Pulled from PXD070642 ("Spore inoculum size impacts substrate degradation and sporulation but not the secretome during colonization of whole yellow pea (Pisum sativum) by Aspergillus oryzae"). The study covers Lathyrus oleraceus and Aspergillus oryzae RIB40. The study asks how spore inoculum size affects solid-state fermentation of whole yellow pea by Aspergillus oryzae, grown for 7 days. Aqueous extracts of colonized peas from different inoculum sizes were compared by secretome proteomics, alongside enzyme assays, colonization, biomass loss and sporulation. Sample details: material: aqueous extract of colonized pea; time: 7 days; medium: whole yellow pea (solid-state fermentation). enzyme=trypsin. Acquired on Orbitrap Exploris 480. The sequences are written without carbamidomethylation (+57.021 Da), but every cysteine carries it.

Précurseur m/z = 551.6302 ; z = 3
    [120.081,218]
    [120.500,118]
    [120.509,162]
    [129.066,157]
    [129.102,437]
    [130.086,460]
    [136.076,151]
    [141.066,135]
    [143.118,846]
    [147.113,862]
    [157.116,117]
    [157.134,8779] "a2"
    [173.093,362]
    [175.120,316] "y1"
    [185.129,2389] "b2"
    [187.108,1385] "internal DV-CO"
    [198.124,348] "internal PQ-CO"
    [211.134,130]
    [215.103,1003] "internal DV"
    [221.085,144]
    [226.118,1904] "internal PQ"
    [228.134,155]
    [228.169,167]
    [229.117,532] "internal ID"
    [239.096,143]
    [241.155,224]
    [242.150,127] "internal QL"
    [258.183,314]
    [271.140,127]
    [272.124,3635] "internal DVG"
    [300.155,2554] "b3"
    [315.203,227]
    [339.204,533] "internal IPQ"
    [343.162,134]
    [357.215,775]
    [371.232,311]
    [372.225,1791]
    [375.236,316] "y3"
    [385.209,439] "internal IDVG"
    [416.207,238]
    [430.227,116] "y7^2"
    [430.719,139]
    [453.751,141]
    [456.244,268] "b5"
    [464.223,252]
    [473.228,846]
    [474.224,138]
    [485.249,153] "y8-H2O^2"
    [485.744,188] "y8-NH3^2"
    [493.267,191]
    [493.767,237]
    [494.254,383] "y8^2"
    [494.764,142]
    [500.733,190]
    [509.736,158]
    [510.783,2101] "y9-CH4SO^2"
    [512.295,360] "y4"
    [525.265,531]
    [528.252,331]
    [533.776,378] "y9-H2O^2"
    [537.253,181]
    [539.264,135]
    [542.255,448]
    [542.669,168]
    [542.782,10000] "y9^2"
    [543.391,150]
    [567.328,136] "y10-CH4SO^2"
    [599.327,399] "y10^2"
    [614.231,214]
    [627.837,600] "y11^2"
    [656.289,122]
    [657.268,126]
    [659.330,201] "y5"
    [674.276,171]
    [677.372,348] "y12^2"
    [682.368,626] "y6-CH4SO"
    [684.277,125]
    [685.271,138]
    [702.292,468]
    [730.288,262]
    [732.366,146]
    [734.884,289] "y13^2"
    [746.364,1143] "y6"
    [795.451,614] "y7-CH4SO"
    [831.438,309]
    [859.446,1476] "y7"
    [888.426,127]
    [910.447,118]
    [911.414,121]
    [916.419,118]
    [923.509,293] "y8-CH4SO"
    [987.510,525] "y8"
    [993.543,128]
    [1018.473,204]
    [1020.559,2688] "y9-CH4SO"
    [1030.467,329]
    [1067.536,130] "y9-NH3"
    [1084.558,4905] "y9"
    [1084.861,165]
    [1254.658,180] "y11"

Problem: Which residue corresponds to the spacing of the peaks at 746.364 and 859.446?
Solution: The separation is 113.082, consistent with leucine or isoleucine (L/I) at residue mass 113.084.

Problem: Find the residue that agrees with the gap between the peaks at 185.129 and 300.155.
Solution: The difference is 115.026, which corresponds to aspartate (D), residue mass 115.027.

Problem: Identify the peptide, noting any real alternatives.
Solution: AIDVGIPQLSM[+15.9949]HSIR
Est. probability: 99%

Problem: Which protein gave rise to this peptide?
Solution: DNA, SC102 (AO090102000599, Q2U9Z9, Aspergillus oryzae), residues 496 to 510.

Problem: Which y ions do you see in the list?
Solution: y1, y3, y4, y5, y6, y7, y8, y9, y10, y11, y12 and y13.